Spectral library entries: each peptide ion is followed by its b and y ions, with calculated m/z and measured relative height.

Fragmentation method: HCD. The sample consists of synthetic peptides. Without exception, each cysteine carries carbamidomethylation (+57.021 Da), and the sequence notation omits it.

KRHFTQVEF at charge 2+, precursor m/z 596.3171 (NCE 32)
-----
• (166.09, 35) = y1
• (285.20, 13) = b2
• (295.13, 10) = y2
• (335.69, 5) = b5++
• (394.20, 6) = y3
• (399.72, 75) = b6++
• (422.26, 6) = b3
• (449.26, 93) = b7++
• (513.78, 100) = b8++
• (532.27, 4) = y8++
• (569.33, 18) = b4
• (670.38, 11) = b5
• (798.44, 55) = b6
• (897.51, 49) = b7
• (1026.55, 26) = b8
• (1063.53, 5) = y8
-----

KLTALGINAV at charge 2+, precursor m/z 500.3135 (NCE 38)
-----
• (118.09, 72) = y1
• (189.12, 38) = y2
• (242.19, 31) = b2
• (343.23, 21) = b3
• (414.27, 18) = b4
• (527.36, 27) = b5
• (584.38, 100) = b6
• (697.46, 55) = b7
• (811.50, 38) = b8
• (882.54, 8) = b9
-----

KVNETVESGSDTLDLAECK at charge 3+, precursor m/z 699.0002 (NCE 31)
-----
• (147.11, 12) = y1
• (307.14, 45) = y2
• (342.21, 7) = b3
• (436.19, 22) = y3
• (471.26, 7) = b4
• (507.22, 46) = y4
• (572.30, 15) = b5
• (620.31, 44) = y5
• (624.29, 14) = b12++
• (671.37, 39) = b6
• (735.33, 100) = y6
• (800.41, 31) = b7
• (848.42, 39) = y7
• (887.45, 14) = b8
• (944.47, 11) = b9
• (949.47, 21) = y8
• (1031.50, 8) = b10
• (1064.49, 15) = y9
• (1146.53, 12) = b11
• (1151.52, 9) = y10
• (1208.55, 3) = y11
• (1247.57, 11) = b12
• (1295.58, 4) = y12
• (1475.69, 3) = b14
-----

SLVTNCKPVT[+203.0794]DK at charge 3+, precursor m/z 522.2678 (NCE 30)
-----
• (147.11, 9) = y1
• (201.12, 100) = b2
• (262.14, 8) = y2
• (300.19, 10) = b3
• (582.78, 3) = y8++
• (633.31, 16) = y9++
• (682.84, 17) = y10++
• (762.39, 3) = y5
• (900.46, 3) = b8
-----

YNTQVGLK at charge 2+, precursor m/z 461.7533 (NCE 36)
-----
• (147.11, 63) = y1
• (260.20, 21) = y2
• (278.11, 29) = b2
• (317.22, 100) = y3
• (379.16, 13) = b3
• (416.29, 83) = y4
• (544.35, 16) = y5
• (645.39, 66) = y6
• (759.44, 49) = y7
-----

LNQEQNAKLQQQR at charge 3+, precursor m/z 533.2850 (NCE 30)
-----
• (175.12, 21) = y1
• (228.13, 35) = b2
• (303.18, 28) = y2
• (356.19, 10) = b3
• (431.24, 61) = y3
• (436.26, 5) = y7++
• (485.24, 4) = b4
• (493.28, 15) = y8++
• (559.29, 91) = y4
• (621.83, 19) = y10++
• (672.38, 100) = y5
• (685.86, 32) = y11++
• (742.88, 46) = y12++
• (926.47, 10) = b8
• (985.55, 17) = y8
• (1113.61, 11) = y9
-----

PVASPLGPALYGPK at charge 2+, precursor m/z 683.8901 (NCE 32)
-----
• (147.11, 5) = y1
• (197.13, 65) = b2
• (244.17, 7) = y2
• (268.17, 45) = b3
• (301.19, 11) = y3
• (355.20, 32) = b4
• (452.25, 3) = b5
• (464.25, 16) = y4
• (506.79, 16) = y10++
• (550.31, 3) = y11++
• (565.33, 2) = b6
• (577.33, 7) = y5
• (745.42, 22) = y7
• (802.45, 40) = y8
• (915.53, 15) = y9
• (1012.58, 100) = y10
• (1099.61, 39) = y11
• (1170.65, 61) = y12
• (1269.72, 5) = y13
-----

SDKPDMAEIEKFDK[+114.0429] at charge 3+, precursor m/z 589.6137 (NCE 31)
-----
• (131.08, 2) = y1++
• (166.08, 3) = b3++
• (203.07, 10) = b2
• (261.16, 35) = y1
• (272.12, 2) = b5++
• (331.16, 11) = b3
• (337.64, 9) = b6++
• (373.16, 11) = b7++
• (376.18, 13) = y2
• (437.68, 17) = b8++
• (447.24, 8) = y6++
• (494.23, 2) = b9++
• (523.25, 19) = y3
• (543.24, 39) = b5
• (651.35, 28) = y4
• (674.28, 74) = b6
• (696.33, 8) = b12++
• (718.84, 14) = y11++
• (745.32, 66) = b7
• (753.84, 41) = b13++
• (780.39, 54) = y5
• (782.89, 6) = y12++
• (874.36, 100) = b8
• (893.47, 37) = y6
• (987.45, 12) = b9
• (1022.52, 16) = y7
• (1093.55, 7) = y8
• (1116.49, 8) = b10
• (1224.59, 3) = y9
• (1339.62, 3) = y10
-----

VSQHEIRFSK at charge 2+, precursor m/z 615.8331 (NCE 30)
-----
• (147.11, 47) = y1
• (234.14, 7) = y2
• (381.21, 13) = y3
• (425.73, 7) = b7++
• (452.23, 13) = b4
• (458.75, 60) = y7++
• (522.78, 40) = y8++
• (537.31, 20) = y4
• (542.78, 20) = b9++
• (566.30, 100) = y9++
• (581.27, 20) = b5
• (650.40, 40) = y5
• (694.35, 7) = b6
• (779.44, 53) = y6
• (916.50, 67) = y7
• (1044.56, 7) = y8
-----

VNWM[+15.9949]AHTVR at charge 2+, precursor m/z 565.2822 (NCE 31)
-----
• (175.12, 30) = y1
• (214.12, 51) = b2
• (274.19, 12) = y2
• (292.17, 3) = y5++
• (365.69, 9) = y6++
• (375.24, 41) = y3
• (400.20, 17) = b3
• (458.73, 96) = y7++
• (512.29, 49) = y4
• (515.75, 84) = y8++
• (547.23, 7) = b4
• (583.33, 100) = y5
• (730.37, 56) = y6
• (755.33, 6) = b6
• (856.38, 6) = b7
• (916.45, 57) = y7
• (1030.49, 15) = y8
-----

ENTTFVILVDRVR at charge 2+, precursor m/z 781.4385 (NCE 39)
-----
• (175.12, 100) = y1
• (244.09, 46) = b2
• (274.19, 28) = y2
• (345.14, 16) = b3
• (430.29, 64) = y3
• (435.78, 10) = y7++
• (446.19, 10) = b4
• (558.85, 12) = y9++
• (609.37, 13) = y10++
• (644.38, 8) = y5
• (659.90, 6) = y11++
• (716.92, 9) = y12++
• (757.47, 13) = y6
• (870.55, 17) = y7
• (969.62, 11) = y8
• (1116.69, 10) = y9
• (1288.69, 8) = b11
-----

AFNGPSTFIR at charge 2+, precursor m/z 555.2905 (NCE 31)
-----
• (175.12, 16) = y1
• (219.11, 39) = b2
• (288.20, 7) = y2
• (333.16, 8) = b3
• (360.71, 25) = y6++
• (389.22, 6) = y7++
• (390.18, 6) = b4
• (435.27, 15) = y3
• (446.24, 3) = y8++
• (536.32, 15) = y4
• (623.35, 17) = y5
• (720.40, 68) = y6
• (777.43, 84) = y7
• (891.47, 100) = y8
• (1038.54, 1) = y9
-----